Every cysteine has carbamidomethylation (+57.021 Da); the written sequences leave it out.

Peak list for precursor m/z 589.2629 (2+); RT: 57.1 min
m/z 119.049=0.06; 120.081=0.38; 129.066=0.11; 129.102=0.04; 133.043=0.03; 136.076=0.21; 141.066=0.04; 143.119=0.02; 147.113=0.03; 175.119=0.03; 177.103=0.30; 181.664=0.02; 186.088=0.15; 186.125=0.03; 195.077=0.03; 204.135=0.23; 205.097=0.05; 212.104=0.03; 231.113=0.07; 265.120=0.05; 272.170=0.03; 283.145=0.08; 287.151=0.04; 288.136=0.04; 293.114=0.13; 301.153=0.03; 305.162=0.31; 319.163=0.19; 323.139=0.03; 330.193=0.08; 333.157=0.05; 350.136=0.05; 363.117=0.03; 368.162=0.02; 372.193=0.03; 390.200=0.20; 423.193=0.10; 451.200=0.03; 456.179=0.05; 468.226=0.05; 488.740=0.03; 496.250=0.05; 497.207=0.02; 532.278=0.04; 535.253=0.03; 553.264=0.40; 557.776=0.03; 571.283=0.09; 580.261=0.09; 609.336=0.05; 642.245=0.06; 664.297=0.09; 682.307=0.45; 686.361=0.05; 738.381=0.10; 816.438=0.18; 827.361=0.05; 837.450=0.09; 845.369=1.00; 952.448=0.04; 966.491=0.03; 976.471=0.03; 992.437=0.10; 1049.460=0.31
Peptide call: GAGFYEYADGK, firm
PTMs: none | Formula: C54H72N12O18 | Explained intensity: 77% | Bonds covered: 9 of 10 | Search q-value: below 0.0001 | Source protein: Probable fatty oxidation protein FadB (fadB, O53872) | Residues: 601-611 | Measured neutral mass: 1176.511 Da | Residues the ladder does not order: G1-A2
Ion assignments: y7+ (845.369); y6+ (682.307); y5+ (553.264); imm(F) (120.081); y9+ (1049.460); a4+ (305.162); internal GF-CO (177.103); y2+ (204.135); imm(Y) (136.076); y4+ (390.200); y3+ (319.163); b3+ (186.088); internal YE (293.114); b2+ (129.066); y8+ (992.437); y7++ (423.193); precursor-H2O++ (580.261); y6-H2O+ (664.297); internal YAD (350.136); internal YE-CO (265.120); internal YEY (456.179); b4+ (333.157); y7-H2O+ (827.361); internal GF (205.097); y1-H2O+ (129.102); y1+ (147.113); y2-H2O+ (186.125); y3-H2O+ (301.153); y5-H2O+ (535.253); y4-H2O+ (372.193); internal GFYE (497.207); internal GFY (368.162)
Probably mixed in: NPEVEITYGR, 2+, precursor 589.30. Ions: y1+ (175.119); b2+ (212.104); y4+ (496.250); y5+ (609.336); y6+ (738.381); y7+ (837.450); y8+ (966.491)

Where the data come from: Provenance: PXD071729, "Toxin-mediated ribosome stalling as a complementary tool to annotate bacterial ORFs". Source species: Mycobacterium tuberculosis H37Rv. Digested with trypsin. Analysis was carried out on Orbitrap Eclipse.